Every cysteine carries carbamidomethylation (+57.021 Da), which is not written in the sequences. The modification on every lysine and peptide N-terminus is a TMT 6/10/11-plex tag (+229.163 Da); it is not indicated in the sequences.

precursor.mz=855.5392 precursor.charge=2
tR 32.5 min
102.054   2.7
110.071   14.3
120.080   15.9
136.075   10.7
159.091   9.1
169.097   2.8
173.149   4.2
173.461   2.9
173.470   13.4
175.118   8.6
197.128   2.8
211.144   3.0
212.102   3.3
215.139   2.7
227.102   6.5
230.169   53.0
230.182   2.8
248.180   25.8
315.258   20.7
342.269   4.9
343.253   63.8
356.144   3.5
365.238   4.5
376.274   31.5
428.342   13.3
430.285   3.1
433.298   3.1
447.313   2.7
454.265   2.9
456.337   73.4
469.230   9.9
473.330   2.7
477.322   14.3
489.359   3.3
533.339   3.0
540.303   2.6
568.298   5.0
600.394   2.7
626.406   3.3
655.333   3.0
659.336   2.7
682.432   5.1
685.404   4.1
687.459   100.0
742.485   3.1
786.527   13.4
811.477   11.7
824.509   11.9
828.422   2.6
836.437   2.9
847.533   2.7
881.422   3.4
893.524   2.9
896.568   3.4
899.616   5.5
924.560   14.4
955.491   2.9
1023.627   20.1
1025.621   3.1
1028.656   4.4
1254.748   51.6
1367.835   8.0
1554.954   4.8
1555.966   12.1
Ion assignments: 376.274 (y1+), 477.322 (y2+), 687.459 (y4+), 786.527 (y5+), 899.616 (y6+), 1028.656 (y7+), 1254.748 (y9+), 1367.835 (y10+), 343.253 (b1+), 456.337 (b2+), 682.432 (b4+), 811.477 (b5+), 924.560 (b6+), 1023.627 (b7+), 315.258 (a1+), 428.342 (a2+), 896.568 (a6+), 197.128 (int(VP)), 211.144 (int(IP)), 215.139 (int(LT)), 227.102 (int(PE)), 356.144 (int(PEE)), 469.230 (int(IPEE)), 568.298 (int(PEELV)), 102.054 (imm E), 230.169 (tag ion)
ID: IIPEELVPLTK, 0.99
Formula: C75[13C]8H142N14[15N]2O21
Error: -6.2 ppm
Explained intensity: 72%
Protein: Catalase (CTHT_0024820, G0S5M7)
Location: 336-346
Observed mass: 1709.064 Da

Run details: The sample was taken from Thermochaetoides thermophila. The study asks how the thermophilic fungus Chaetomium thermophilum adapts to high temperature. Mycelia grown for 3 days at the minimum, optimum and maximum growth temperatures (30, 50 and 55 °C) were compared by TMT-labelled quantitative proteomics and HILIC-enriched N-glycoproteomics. Recorded for this sample: strain: CGMCC 3.17990; material: mycelium; medium: CCM medium; time: 3 days growth; temperature: 30, 50 and 55 °C mixed in one TMT set; fraction: 10. Proteolysis was carried out with trypsin. Peptides were fragmented with HCD and the spectra were recorded on Q Exactive Plus.